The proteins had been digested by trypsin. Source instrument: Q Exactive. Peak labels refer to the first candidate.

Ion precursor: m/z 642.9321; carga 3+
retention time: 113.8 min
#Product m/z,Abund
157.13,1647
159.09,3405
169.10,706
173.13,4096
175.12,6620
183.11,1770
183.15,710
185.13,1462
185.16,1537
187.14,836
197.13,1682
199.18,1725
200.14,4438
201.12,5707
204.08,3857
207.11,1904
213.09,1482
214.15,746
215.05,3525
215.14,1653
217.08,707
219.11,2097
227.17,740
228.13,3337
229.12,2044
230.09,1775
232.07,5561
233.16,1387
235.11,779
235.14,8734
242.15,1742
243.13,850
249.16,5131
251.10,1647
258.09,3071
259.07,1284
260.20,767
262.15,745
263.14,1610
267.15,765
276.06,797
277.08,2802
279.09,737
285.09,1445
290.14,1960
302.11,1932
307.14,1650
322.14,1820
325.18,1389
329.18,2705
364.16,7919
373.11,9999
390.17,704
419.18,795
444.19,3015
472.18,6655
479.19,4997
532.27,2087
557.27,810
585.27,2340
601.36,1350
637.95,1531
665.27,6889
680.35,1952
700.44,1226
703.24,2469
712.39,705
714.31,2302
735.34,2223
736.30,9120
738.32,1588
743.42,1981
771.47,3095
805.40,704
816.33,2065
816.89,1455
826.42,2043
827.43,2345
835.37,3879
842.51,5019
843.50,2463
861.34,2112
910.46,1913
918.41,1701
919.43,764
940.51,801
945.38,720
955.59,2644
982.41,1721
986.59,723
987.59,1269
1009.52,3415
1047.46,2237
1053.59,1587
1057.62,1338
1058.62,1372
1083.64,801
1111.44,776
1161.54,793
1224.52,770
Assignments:
| m/z | ion |
|---|---|
| 307.14 | y2 +C(cam)K |
| 364.16 | y3 +G |
| 479.19 | y4 +D |
| 665.27 | y5 +W |
| 736.30 | y6 +A |
| 835.37 | y7 +V |
| 982.41 | y8 +M(ox) |
| 1111.44 | y9 +E |
| 1224.52 | y10 +L |
| 232.07 | b2 +AC(cam) |
| 703.24 | b6 |
| 816.33 | b7 +L |
| 945.38 | b8 +E |
| 918.41 | y8-CH4SO |
| 204.08 | a2 |
| 373.11 | int(PC(cam)D) |
| 390.17 | int(LEM(ox)) |
| 472.18 | int(PC(cam)DV) |
| 585.27 | int(PC(cam)DVL) |
| 714.31 | int(PC(cam)DVLE) |
| 159.09 | immonium W |
Sequence: AC(cam)PC(cam)DVLEM(ox)VAWDGC(cam)K (confident, 99%)
PTMs: carbamidomethylation on C2, carbamidomethylation on C4, oxidation on M9 and carbamidomethylation on C15; Molecular formula: C79H123N21O27S4; Monoisotopic mass: 1925.7780 Da; Precursor error: -1.8 ppm; Matched intensity: 34%; Backbone bonds with an ion: 10 of 15; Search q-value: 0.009; Measured neutral mass: 1925.774 Da